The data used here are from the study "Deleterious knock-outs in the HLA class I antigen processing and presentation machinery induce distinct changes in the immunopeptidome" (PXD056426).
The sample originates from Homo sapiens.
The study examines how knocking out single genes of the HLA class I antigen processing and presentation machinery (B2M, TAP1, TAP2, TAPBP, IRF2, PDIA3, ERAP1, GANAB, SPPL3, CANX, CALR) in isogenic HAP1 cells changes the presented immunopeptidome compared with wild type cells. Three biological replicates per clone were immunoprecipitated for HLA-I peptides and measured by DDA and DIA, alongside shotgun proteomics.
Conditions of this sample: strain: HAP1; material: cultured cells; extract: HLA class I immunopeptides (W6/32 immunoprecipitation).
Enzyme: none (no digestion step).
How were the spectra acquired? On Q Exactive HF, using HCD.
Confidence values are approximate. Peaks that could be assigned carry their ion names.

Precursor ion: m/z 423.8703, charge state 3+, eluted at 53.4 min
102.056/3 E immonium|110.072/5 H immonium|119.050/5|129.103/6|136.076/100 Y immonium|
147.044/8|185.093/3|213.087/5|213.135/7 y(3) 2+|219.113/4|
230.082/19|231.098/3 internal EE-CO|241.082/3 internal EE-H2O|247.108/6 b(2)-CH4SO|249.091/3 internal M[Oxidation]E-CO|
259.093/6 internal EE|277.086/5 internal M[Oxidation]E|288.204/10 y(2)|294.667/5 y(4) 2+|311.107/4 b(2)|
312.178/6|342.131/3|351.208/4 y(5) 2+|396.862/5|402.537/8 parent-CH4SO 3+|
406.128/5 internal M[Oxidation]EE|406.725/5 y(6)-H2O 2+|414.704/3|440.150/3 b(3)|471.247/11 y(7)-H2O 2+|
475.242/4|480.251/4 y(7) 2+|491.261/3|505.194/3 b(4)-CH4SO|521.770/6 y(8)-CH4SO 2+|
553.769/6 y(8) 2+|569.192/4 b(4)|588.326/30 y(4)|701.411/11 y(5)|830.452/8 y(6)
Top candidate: YM[Oxidation]EEIYHRI, probability 0.99
Chemical formula: C57H84N14O17S
Monoisotopic mass: 1268.5860 Da
Intensity explained: 78%
Protein match: Squalene synthase (FDFT1, P37268)
Protein's organism: Homo sapiens
Precursor neutral mass: 1268.589 Da